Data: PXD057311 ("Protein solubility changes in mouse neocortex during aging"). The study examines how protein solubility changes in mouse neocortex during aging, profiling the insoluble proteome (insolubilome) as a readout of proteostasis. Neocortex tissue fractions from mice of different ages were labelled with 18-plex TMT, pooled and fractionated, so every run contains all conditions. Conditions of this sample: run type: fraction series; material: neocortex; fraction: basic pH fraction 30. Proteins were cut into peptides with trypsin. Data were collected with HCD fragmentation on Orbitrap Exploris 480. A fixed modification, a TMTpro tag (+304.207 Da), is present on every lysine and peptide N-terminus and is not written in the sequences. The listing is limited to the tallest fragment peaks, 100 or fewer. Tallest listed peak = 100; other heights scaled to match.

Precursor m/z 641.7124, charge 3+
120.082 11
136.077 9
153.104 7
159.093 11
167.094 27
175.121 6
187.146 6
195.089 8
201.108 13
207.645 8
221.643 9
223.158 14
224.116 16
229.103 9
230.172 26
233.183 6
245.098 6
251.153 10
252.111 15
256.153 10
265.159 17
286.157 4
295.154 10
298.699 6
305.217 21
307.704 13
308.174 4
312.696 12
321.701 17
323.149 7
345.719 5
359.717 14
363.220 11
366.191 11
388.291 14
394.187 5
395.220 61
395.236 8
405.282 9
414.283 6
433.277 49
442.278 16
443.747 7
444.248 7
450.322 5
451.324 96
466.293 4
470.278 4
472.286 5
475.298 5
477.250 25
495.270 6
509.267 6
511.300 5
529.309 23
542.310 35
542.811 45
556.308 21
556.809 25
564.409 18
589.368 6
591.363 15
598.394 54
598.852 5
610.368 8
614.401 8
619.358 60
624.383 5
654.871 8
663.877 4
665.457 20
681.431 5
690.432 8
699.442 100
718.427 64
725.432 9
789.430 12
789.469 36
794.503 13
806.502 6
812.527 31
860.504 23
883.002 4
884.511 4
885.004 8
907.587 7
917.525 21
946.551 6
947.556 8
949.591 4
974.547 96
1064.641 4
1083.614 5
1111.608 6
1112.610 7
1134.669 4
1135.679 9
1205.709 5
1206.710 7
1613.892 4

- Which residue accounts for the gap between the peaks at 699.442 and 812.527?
  The gap is 113.085, which matches leucine or isoleucine (L/I), residue mass 113.084.

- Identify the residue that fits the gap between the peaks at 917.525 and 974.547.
  Difference 57.022, in line with glycine (G) (residue mass 57.021).

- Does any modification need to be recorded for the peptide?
  Modifications to report: none.

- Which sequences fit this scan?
  QWVAAGGHITFK
Certainty: confident, 99%

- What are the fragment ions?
  120.082 imm. F
159.093 imm. W
167.094 GH-CO internal
195.089 GH internal
223.158 HI-CO internal
251.153 HI internal
252.111 GGH internal
286.157 WV internal
305.217 cleaved tag
308.174 GHI internal
323.149 AGGH internal
405.282 a1
433.277 b1
451.324 y1
466.293 y5-H2O^2
475.298 y5^2
556.308 b8^2
556.809 b8^2 iso1
591.363 a2
598.394 y2
619.358 b2
681.431 y3-H2O
690.432 a3
699.442 y3
718.427 b3
789.469 b4
812.527 y4
860.504 b5
917.525 b6
946.551 a7
949.591 y5
974.547 b7
1083.614 a8
1111.608 b8
1112.610 b8 iso1
1134.669 y8
1205.709 y9
1206.710 y9 iso1

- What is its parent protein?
  RNA-binding protein 12 (Rbm12, Q8R4X3), residues 381 to 392; it is shared, with other genes numbering 2.